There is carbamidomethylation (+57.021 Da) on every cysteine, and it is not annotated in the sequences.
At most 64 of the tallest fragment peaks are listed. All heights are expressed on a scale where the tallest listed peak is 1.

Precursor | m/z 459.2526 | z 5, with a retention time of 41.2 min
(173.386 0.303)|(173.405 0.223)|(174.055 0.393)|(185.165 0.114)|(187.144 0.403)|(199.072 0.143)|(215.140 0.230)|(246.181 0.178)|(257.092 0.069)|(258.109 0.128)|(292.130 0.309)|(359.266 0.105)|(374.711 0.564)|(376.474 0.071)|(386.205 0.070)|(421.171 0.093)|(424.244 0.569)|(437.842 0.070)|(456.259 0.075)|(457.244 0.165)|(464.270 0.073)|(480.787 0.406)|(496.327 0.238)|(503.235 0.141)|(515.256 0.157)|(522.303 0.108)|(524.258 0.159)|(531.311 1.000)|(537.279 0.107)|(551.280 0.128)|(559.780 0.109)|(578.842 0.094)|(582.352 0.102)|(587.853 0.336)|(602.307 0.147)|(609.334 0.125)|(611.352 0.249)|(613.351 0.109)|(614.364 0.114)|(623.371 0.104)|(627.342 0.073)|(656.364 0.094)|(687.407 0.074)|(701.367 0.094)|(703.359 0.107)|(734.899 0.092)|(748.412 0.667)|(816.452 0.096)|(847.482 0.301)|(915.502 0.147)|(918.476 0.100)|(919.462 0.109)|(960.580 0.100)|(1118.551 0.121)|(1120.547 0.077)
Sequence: TW[Trp->Kynurenin]EQLKQEALTLVHDHLVK [90%]
Chemical formula: C103H166N28O31 | Calculated monoisotopic mass: 2291.2274 Da | Error: -0.3 ppm | Intensity explained: 69% | Protein: Putative ABC transporter-binding protein (FEAC_27220, A0A0D8FQH5) | Taxon: Ferrimicrobium acidiphilum | Measured neutral mass: 2291.227 Da
Fragment matches: int LT-CO at 187.144; int LT at 215.140; y2 at 246.181; int EQ at 258.109; b2 at 292.130; y3 at 359.266; y6++ at 374.711; int KQE at 386.205; b3 at 421.171; y7++ at 424.244; int KQEA at 457.244; y8++ at 480.787; y4 at 496.327; int HDHL at 503.235; b8-H2O++ at 515.256; y9-H2O++ at 522.303; b8++ at 524.258; y9++ at 531.311; b9++ at 559.780; y10-H2O++ at 578.842; y10++ at 587.853; y5 at 611.352; y11-H2O++ at 614.364; y11++ at 623.371; y6 at 748.412; y7 at 847.482; b7 at 918.476; b9 at 1118.551

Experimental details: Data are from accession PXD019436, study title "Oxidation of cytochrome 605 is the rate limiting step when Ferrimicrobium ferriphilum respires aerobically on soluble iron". Material from Ferrimicrobium acidiphilum DSM 19497 was analysed. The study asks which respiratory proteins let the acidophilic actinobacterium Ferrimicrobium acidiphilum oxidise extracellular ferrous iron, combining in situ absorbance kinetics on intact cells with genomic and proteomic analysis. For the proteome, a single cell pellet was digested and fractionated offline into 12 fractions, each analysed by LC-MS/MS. Recorded for this sample: run type: fraction series; strain: DSM 19497; material: cells; fraction: basic reverse phase fraction 03. enzyme=trypsin. These are HCD spectra acquired on Orbitrap Fusion.